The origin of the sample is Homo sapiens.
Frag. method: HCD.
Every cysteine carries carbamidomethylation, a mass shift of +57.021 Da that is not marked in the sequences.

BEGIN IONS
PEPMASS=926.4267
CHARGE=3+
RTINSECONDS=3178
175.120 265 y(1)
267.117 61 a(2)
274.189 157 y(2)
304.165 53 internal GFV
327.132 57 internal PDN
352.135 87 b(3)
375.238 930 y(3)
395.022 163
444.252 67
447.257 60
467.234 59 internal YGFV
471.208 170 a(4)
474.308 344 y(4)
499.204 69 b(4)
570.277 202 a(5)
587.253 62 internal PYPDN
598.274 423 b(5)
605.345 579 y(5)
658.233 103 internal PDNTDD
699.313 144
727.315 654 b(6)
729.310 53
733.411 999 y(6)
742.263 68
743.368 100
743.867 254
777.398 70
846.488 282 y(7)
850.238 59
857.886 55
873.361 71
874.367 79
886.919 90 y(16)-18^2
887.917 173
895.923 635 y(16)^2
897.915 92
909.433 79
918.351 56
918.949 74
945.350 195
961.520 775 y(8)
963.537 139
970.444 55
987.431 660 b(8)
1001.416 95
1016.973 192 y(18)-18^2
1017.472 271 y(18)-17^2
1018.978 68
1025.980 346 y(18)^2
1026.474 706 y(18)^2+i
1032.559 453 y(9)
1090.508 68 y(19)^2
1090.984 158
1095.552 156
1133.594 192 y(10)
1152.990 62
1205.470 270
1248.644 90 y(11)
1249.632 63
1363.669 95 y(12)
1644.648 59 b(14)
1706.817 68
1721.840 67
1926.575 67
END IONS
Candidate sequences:
1) MYGFVEPYPDNTDDTADIQMVTVR (0.99)
PTMs: none; Elemental formula: C121H181N29O42S2; Calculated mass: 2776.2360 Da; Mass error: +8.0 ppm; Bond coverage: 17 of 23; Source protein: N-lysine methyltransferase SETD6 (SETD6, Q8TBK2); Protein's organism: Homo sapiens; Neutral mass: 2776.258 Da